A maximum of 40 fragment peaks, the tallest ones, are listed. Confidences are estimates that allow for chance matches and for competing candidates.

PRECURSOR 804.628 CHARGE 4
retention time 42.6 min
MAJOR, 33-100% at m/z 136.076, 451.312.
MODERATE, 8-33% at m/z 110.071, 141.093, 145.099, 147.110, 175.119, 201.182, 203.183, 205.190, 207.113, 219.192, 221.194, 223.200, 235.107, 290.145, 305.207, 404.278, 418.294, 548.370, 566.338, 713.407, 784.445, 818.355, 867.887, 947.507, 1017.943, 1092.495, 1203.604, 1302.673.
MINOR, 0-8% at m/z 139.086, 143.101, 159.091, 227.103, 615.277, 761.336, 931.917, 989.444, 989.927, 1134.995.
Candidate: NDRDDYVTIHYENVQDGYAYAFDK[+304.2054] (prob. 0.99)
Formula: C136[13C]7H203N36[15N]O48
Calculated monoisotopic mass: 3214.4786 Da
Share of listed intensity explained: 60%
Bond coverage: 13 of 23
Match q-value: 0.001
Source protein: Metalloendopeptidase (C7M84_020532, A0A3R7QAF3)
Residues: 166-189
Observed mass: 3214.483 Da
Peak identities: immonium H 110.071; immonium Y 136.076; int. YA-CO 207.113; int. YA 235.107; y1 451.312; y2 566.338; b10++ 615.277; y3 713.407; b12++ 761.336; y4 784.445; b13++ 818.355; b14++ 867.887; b15++ 931.917; y5 947.507; b16++ 989.444; b17++ 1017.943; b9 1092.495; b19++ 1134.995

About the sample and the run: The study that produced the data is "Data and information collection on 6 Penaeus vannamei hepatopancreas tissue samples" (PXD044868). The biological source of the sample is Penaeus vannamei. enzyme=trypsin. The peptides were measured on Q Exactive HF.